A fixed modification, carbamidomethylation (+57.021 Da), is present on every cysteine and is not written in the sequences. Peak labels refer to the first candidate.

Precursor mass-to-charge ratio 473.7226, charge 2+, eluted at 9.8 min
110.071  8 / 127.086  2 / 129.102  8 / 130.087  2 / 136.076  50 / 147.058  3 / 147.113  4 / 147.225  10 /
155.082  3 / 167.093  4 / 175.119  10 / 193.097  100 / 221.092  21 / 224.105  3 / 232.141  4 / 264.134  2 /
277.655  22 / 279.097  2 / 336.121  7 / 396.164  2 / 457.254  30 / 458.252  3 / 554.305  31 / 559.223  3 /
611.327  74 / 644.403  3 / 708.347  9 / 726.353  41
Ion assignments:
127.086: int GP-CO
136.076: imm(Y)
155.082: int GP
175.119: y1
193.097: a2
221.092: b2
232.141: y2
277.655: y5²⁺
279.097: int YD
336.121: b3
457.254: y4
554.305: y5
611.327: y6
708.347: y7-H2O
726.353: y7
Candidate: GYDGPPQGR
Posterior probability: 0.99
Modifications: none
Chemical formula: C40H59N13O14
Precursor mass error: +0.2 ppm
Bonds covered: 6 of 8
Measured neutral mass: 945.431 Da

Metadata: Sample organism: Arabidopsis thaliana. Anti-FLAG immunoprecipitation of pupylated proteins, SDS-PAGE, in-gel trypsin digestion, C18 tip cleanup; Easy-nLC 1200 C18 42-min gradient, Orbitrap Fusion Lumos DDA, label-free quantification in Proteome Discoverer 2.2. Proteolysis: trypsin. Run on Orbitrap Fusion Lumos, fragmented with HCD.